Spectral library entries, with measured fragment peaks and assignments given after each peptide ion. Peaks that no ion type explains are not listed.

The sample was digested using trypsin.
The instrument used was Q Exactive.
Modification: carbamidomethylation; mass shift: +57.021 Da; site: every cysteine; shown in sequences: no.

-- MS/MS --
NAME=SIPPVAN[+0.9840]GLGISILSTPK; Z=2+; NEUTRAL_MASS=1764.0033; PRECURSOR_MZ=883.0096
# Ion m/z	Abundance	Ion
129.103	2	y_1-H2O
147.113	1	y_1
173.129	3	a_2
197.128	1	int PV
201.124	2	b_2
226.156	1	y_2-H2O
244.166	10	y_2
294.182	3	int PPV
345.214	2	y_3
365.220	3	int PPVA
432.248	1	y_4
480.247	8	int PPVAN[+0.9840]
545.332	1	y_5
734.429	4	y_15²⁺
745.455	2	y_7
773.950	3	y_16-H2O²⁺
782.954	100	y_16²⁺
907.485	1	b_10
915.551	2	y_9
1020.577	1	b_11
1085.664	7	y_11
1200.691	4	y_12
1271.727	4	y_13
1370.801	1	y_14
1467.846	5	y_15
Confidence: 0.99